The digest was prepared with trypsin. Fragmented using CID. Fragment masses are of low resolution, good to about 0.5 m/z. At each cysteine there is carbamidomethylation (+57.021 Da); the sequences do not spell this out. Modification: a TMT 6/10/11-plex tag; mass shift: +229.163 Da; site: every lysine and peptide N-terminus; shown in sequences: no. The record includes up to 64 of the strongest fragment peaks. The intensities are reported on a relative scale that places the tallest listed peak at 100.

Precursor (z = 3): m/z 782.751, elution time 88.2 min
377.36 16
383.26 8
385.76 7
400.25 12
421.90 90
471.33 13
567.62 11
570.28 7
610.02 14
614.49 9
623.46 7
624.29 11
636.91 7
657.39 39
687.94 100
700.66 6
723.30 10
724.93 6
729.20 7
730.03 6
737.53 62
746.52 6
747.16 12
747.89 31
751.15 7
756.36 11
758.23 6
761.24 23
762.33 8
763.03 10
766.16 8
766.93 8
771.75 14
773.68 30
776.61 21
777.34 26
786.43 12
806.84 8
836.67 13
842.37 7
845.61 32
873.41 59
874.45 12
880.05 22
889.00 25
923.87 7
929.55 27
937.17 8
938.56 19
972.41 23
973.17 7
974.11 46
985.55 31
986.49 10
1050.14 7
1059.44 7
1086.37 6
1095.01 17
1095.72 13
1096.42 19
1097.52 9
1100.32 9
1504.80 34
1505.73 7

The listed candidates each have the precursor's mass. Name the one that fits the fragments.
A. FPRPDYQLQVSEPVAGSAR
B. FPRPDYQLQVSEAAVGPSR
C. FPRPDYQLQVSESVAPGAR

The answer is C. Matched ions (b and y): 17 for A, 17 for B and 23 for C.

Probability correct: 0.99
Assignments:
m/z 400.25: y4
m/z 471.33: y5
m/z 570.28: y6
m/z 657.39: y7
m/z 786.43: y8
m/z 873.41: y9
m/z 972.41: y10
m/z 1504.80: y14
m/z 937.17: y17++
m/z 985.55: y18++
m/z 377.36: b1
m/z 842.37: b5
m/z 421.90: b5++
m/z 567.62: b7++
m/z 687.94: b9++
m/z 737.53: b10++
m/z 845.61: b12++
m/z 889.00: b13++
m/z 938.56: b14++
m/z 974.11: b15++
m/z 383.26: y4-NH3
m/z 836.67: b12-H2O++
m/z 880.05: b13-H2O++
m/z 929.55: b14-H2O++
m/z 874.45: y9 isotope
m/z 1505.73: y14 isotope